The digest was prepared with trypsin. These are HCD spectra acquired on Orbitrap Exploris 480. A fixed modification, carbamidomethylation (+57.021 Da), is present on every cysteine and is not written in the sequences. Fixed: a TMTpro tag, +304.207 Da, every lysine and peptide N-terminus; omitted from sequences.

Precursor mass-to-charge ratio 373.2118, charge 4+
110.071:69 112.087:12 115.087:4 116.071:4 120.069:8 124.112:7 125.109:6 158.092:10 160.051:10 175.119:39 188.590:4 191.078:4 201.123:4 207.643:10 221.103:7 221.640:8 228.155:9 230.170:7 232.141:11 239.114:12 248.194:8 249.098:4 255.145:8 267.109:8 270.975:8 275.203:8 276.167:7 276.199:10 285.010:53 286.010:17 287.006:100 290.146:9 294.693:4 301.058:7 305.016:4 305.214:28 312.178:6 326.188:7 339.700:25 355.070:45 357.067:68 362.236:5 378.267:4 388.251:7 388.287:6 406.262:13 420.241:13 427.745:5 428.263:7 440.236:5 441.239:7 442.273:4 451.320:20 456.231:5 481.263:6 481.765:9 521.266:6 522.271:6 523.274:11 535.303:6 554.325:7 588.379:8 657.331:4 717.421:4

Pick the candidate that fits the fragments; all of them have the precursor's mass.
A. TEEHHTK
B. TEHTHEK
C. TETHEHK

Answer: C

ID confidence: near certain, 99%
Explained peaks: imm. H 110.071 | y2(2+) 294.693 | intact tag 305.214 | a1 378.267 | b1 406.262 | y4(2+) 427.745 | y1 451.320 | b2 535.303 | y2 588.379 | y3 717.421